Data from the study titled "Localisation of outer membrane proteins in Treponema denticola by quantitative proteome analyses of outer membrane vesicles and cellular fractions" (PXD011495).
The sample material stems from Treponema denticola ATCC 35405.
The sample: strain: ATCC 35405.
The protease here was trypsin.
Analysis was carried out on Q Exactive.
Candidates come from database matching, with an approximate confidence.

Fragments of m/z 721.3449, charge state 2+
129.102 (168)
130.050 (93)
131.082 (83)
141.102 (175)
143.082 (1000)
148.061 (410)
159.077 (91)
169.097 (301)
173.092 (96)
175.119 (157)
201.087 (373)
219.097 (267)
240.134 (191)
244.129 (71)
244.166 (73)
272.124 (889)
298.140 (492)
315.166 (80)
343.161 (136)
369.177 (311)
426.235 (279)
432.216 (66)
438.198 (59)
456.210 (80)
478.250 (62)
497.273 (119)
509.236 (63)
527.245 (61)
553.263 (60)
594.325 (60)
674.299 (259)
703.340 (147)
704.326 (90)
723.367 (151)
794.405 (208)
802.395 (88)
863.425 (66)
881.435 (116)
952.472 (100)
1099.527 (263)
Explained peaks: y1 at 148.061, y2 at 219.097, y7 at 674.299, y8 at 802.395, y11 at 1099.527, b2 at 143.082, b3 at 272.124, b4 at 343.161, y1-H2O at 130.050, y2-H2O at 201.087, a3 at 244.129, a4 at 315.166, internal AS-CO at 131.082, internal AP-CO at 141.102, internal AS at 159.077, internal AP at 169.097, internal APA at 240.134, internal EAP at 298.140, internal AEAP at 369.177, internal PAEK at 426.235, internal PAEAS at 456.210, internal PAEASA at 527.245, internal PAEKPA at 594.325
Hits:
1. AAEAPAEKPAEASAE (confidence 99%)
Elemental formula: C60H96N16O25 | Calculated monoisotopic mass: 1440.6733 Da | Mass error: +1.4 ppm | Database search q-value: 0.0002 | From protein: Uncharacterized protein (TDE_0793, Q73PK6) | Position in protein: 57-71 | Protein's organism: Treponema denticola | Order not shown by the fragments: P5-E7, P9-S13